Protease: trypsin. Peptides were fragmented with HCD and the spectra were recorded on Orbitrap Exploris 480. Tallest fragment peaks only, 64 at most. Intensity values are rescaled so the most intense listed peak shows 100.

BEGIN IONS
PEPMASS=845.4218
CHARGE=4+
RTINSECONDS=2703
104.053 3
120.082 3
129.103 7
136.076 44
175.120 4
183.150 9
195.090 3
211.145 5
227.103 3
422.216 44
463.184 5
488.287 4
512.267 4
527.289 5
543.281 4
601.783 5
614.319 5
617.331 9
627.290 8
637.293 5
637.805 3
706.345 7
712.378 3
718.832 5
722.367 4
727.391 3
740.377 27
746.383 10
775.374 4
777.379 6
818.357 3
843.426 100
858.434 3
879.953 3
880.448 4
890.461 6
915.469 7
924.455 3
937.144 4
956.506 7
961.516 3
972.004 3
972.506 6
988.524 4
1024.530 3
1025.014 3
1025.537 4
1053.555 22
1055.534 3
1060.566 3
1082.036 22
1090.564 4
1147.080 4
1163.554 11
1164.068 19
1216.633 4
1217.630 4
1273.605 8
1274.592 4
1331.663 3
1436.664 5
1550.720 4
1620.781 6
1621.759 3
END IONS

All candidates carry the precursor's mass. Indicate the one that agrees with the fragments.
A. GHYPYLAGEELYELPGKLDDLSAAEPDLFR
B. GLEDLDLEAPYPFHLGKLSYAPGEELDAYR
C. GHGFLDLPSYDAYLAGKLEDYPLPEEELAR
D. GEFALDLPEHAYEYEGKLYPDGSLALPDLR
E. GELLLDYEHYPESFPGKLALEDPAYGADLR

C. Matched b and y fragment ions: 2 for A, 2 for B, 29 for C, 4 for D and 2 for E.

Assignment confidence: 99%
Assignments:
120.082 immonium F
136.076 immonium Y
175.120 y1
183.150 int(LP-CO)
195.090 b2
211.145 int(LP)
227.103 int(PE)
422.216 y7^2
463.184 int(PSYD)
488.287 y4
512.267 b5
527.289 y9^2
601.783 b11^2
617.331 y5
627.290 b6
637.293 b12^2
712.378 a7
718.832 b13^2
722.367 b7-H2O
740.377 b7
746.383 y6
775.374 b14^2
843.426 y7
879.953 y15^2
880.448 y23^3
915.469 y16^2
924.455 b9
956.506 y8
972.004 y17^2
972.506 y17^2 isotope
1024.530 b19^2
1053.555 y9
1082.036 b20^2
1163.554 b21^2
1216.633 y10
1217.630 y10 isotope
1273.605 b12
1331.663 y11
1436.664 b13
1620.781 b15